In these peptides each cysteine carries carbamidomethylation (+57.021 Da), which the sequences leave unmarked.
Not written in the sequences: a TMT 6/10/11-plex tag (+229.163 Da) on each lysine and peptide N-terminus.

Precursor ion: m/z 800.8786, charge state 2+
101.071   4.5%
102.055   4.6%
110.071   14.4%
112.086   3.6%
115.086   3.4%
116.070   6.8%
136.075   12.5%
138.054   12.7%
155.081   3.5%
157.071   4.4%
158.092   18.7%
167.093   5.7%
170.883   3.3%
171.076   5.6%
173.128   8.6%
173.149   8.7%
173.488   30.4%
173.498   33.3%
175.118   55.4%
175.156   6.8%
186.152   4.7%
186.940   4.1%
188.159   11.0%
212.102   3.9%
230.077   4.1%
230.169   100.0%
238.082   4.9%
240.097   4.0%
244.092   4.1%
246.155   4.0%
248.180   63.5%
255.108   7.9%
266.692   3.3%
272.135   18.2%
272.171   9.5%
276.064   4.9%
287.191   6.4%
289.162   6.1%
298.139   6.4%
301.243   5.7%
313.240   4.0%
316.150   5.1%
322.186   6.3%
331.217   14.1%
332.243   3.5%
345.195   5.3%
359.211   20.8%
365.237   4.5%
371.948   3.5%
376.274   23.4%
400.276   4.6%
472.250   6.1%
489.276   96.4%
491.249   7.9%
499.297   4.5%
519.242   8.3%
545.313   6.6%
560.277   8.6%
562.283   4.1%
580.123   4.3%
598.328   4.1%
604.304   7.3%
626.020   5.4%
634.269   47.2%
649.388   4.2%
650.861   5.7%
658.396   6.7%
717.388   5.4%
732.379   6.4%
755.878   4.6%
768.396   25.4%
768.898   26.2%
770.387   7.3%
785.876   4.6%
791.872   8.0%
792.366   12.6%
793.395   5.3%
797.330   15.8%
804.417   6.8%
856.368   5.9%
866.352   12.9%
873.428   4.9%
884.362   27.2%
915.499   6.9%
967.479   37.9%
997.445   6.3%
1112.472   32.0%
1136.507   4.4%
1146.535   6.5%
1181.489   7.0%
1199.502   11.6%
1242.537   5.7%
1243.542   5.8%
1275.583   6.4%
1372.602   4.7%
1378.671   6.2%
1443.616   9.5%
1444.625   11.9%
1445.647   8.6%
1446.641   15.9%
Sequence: ECDYSIDSINR
How sure: confident
Calculated monoisotopic mass: 1599.7402 Da
Error: +1.5 ppm
Cleavages seen: 10 of 10
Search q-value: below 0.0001
Stretches of unproven order: none
Interpreted peaks: imm(E) (102.055), imm(R-NH3) (112.086), imm(Y) (136.075), y1-NH3 (158.092), y1 (175.118), intact tag (230.169), y2-NH3 (272.135), internal-CD (276.064), y2 (289.162), internal-SID-H2O (298.139), internal-SID (316.150), a1 (331.217), b1 (359.211), y4-NH3 (472.250), y4 (489.276), a2 (491.249), b2 (519.242), y5 (604.304), b3 (634.269), y6 (717.388), p-H2O^2 (791.872), p-NH3^2 (792.366), b4 (797.330), y7 (804.417), a5 (856.368), b5-H2O (866.352), b5 (884.362), y8 (967.479), b6 (997.445), b7 (1112.472), b8-H2O (1181.489), b8 (1199.502), y10 (1242.537), y10+i (1243.542)

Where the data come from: The sample under study is from Sus scrofa domesticus. Sample details: strain: Large White; material: myocardial tissue. The protease used was trypsin. Fragment spectra were generated by HCD and measured on Orbitrap Fusion.